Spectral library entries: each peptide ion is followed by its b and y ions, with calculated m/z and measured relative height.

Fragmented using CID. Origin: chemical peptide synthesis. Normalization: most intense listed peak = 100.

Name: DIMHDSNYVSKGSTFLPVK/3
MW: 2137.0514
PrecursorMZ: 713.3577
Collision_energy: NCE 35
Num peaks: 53
229.1183 4 b2
246.1812 2 y2
249.1125 1 b4²⁺
302.1969 1 y5²⁺
343.2340 28 y3
350.1420 1 b6²⁺
360.1588 2 b3
396.2367 1 y7²⁺
407.1634 2 b7²⁺
456.3181 7 y4
488.6951 19 b8²⁺
488.7949 19 y9²⁺
497.2177 7 b4
532.3110 17 y10²⁺
538.2293 2 b9²⁺
581.7453 10 b10²⁺
581.8452 10 y11²⁺
603.3865 10 y5
612.2446 14 b5
645.7928 4 b11²⁺
663.3768 8 y12²⁺
674.3035 6 b12²⁺
699.2767 8 b6
704.4341 18 y6
720.3983 1 y13²⁺
763.9143 30 y14²⁺
768.3434 3 b14²⁺
791.4662 13 y7
813.3196 14 b7
821.4278 73 y15²⁺
841.8776 10 b15²⁺
848.4876 89 y8
889.9572 100 y16²⁺
898.4196 20 b16²⁺
946.9460 7 b17²⁺
955.4775 60 y17²⁺
976.3829 46 b8
976.5826 46 y9
996.4802 12 b18²⁺
1012.0195 2 y18²⁺
1063.6146 31 y10
1075.4513 50 b9
1162.4834 17 b10
1162.6830 17 y11
1290.5784 1 b11
1325.7463 1 y12
1347.5997 1 b12
1434.6318 1 b13
1439.7893 1 y13
1526.8213 1 y14
1535.6794 1 b14
1641.8483 1 y15
1795.8319 1 b16

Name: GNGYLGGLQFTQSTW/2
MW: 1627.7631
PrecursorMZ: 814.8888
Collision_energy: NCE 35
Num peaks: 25
229.0931 1 b3
306.1448 20 y2
392.1565 11 b4
393.1768 29 y3
505.2405 29 b5
521.2354 30 y4
562.2620 17 b6
619.2834 16 b7
622.2831 70 y5
732.3675 47 b8
769.3515 96 y6
860.4261 66 b9
897.4101 98 y7
1007.4945 80 b10
1010.4942 15 y8
1067.5156 31 y9
1108.5422 49 b11
1124.5371 100 y10
1236.6007 92 b12
1237.6212 95 y11
1323.6328 34 b13
1400.6844 3 y12
1424.6804 82 b14
1457.7059 1 y13
1571.7489 1 y14

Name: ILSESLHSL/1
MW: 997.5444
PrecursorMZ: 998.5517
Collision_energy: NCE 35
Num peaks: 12
314.2074 1 b3
356.1928 25 y3
443.2500 1 b4
469.2769 3 y4
530.2820 5 b5
556.3090 10 y5
643.3661 7 b6
685.3515 5 y6
772.3835 23 y7
780.4250 100 b7
867.4570 95 b8
885.4677 12 y8

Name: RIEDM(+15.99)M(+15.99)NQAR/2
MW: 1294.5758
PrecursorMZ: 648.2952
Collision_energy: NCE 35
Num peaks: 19
318.1501 1 y5²⁺
374.2146 1 y3
399.2350 8 b3
404.6700 1 b6²⁺
461.6915 1 b7²⁺
488.2576 1 y4
513.7026 1 y8²⁺
514.2620 100 b4
525.7208 2 b8²⁺
561.2393 5 b9²⁺
661.2974 2 b5
782.3284 60 y6
808.3328 1 b6
897.3553 6 y7
922.3757 1 b7
1026.3979 3 y8
1050.4343 4 b8
1121.4714 8 b9
1139.4819 3 y9

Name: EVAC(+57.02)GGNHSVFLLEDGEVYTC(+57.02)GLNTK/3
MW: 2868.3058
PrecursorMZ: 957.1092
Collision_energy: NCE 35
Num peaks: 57
300.1554 3 b3
362.2034 22 y3
397.1973 2 y7²⁺
413.1690 2 b8²⁺
456.6851 3 b9²⁺
460.1860 3 b4
475.2875 8 y4
506.2193 2 b10²⁺
517.2075 2 b5
528.2631 5 y9²⁺
532.3090 16 y5
574.2290 4 b6
579.7535 3 b11²⁺
592.7844 4 y10²⁺
621.2952 2 y11²⁺
636.2955 10 b12²⁺
688.2719 4 b7
692.3396 46 y6
743.3300 10 y13²⁺
757.3588 21 b14²⁺
793.3873 53 y7
799.8719 11 y14²⁺
814.8723 17 b15²⁺
825.3308 11 b8
843.3831 18 b16²⁺
856.4140 9 y15²⁺
907.9044 88 b17²⁺
912.3629 13 b9
957.4385 1 b18²⁺
979.4824 6 y17²⁺
1011.4313 15 b10
1022.9984 6 y18²⁺
1038.9702 72 b19²⁺
1055.5190 32 y9
1089.4940 35 b20²⁺
1091.5278 7 y19²⁺
1148.5493 4 y20²⁺
1158.4996 57 b11
1169.5094 32 b21²⁺
1184.5616 9 y10
1198.0201 13 b22²⁺
1205.5708 2 y22²⁺
1241.5830 21 y11
1254.5621 100 b23²⁺
1271.5837 16 b12
1311.5836 44 b24²⁺
1356.6100 8 y12
1362.1074 23 b25²⁺
1384.6678 11 b13
1485.6526 7 y13
1513.7104 6 b14
1598.7367 1 y14
1628.7373 3 b15
1685.7588 1 b16
1711.8207 1 y15
1814.8014 1 b17
1913.8698 1 b18

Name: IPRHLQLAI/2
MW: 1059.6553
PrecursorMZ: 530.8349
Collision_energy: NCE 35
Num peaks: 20
203.1390 1 y2
211.1441 1 b2
309.1977 1 b5²⁺
316.2231 3 y3
367.2452 1 b3
373.2270 15 b6²⁺
425.7665 3 y7²⁺
429.7690 39 b7²⁺
444.2816 2 y4
465.2876 100 b8²⁺
474.2929 13 y8²⁺
504.3041 2 b4
557.3657 1 y5
617.3882 5 b5
694.4246 2 y6
745.4468 10 b6
850.5258 1 y7
858.5308 2 b7
929.5679 1 b8
947.5785 1 y8